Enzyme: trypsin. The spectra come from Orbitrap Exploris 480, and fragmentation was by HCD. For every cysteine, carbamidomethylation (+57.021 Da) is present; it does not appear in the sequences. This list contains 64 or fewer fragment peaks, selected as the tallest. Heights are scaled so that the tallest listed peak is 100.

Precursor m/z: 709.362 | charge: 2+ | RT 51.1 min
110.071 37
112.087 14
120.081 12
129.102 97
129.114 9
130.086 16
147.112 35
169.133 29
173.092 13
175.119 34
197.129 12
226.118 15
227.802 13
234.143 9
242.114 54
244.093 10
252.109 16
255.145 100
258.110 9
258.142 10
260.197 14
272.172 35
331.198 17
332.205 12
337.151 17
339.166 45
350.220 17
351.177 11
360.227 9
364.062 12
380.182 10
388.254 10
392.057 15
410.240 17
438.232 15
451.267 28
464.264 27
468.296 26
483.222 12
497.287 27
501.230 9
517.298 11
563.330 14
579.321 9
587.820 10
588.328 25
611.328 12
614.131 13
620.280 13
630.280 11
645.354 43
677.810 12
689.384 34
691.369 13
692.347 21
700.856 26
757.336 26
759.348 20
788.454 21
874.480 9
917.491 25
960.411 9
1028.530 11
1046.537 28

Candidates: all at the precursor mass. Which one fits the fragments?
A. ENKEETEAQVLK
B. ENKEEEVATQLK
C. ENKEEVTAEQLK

Answer: C, ENKEEVTAEQLK.

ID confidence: high
Interpreted peaks: 129.102 -> y(1)-H2O; 130.086 -> y(1)-NH3; 147.112 -> y(1); 244.093 -> b(2); 260.197 -> y(2); 388.254 -> y(3); 483.222 -> b(4)-H2O; 501.230 -> b(4); 517.298 -> y(4); 587.820 -> y(10)++; 630.280 -> b(5); 689.384 -> y(6); 700.856 -> parent-NH3++; 788.454 -> y(7); 917.491 -> y(8); 1028.530 -> y(9)-H2O; 1046.537 -> y(9)